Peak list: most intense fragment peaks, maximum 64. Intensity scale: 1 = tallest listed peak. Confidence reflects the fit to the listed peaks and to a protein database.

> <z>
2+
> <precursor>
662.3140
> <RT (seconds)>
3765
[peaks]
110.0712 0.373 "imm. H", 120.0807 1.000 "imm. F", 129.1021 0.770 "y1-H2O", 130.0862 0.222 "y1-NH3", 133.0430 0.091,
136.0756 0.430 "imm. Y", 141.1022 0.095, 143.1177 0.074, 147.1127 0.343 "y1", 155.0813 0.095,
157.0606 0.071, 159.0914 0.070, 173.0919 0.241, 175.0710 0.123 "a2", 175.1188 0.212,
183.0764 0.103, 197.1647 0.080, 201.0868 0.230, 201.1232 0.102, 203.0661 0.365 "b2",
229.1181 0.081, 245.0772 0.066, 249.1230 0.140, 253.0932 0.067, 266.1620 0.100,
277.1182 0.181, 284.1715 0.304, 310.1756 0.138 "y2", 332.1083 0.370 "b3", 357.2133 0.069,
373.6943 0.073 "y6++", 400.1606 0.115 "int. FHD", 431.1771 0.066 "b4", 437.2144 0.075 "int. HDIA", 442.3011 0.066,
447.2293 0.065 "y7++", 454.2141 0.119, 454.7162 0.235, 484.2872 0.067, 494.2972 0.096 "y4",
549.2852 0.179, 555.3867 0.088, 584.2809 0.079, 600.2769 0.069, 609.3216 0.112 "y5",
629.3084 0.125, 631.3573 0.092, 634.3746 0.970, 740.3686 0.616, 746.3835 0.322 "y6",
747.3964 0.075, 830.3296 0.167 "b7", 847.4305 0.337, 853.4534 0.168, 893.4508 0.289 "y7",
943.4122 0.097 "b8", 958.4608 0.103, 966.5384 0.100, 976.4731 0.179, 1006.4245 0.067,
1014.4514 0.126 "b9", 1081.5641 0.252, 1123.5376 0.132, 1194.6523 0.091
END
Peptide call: SDEVFHDIAYK (confident, 99%)
Molecular formula: C60H86N14O20; Theoretical neutral mass: 1322.6143 Da; Cleavages seen: 9 of 10; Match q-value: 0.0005; Protein: Electrogenic sodium bicarbonate cotransporter 1 (SLC4A4, Q9GL77); Position in protein: 349-359; Specificity: one end was not made by the enzyme; Residues the ladder does not order: S1-D2

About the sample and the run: Material from Bos taurus was analysed. The sample: material: rod outer segment membranes. Enzymatic digestion was performed using trypsin. Instrument = Orbitrap Exploris 480; fragmentation = HCD.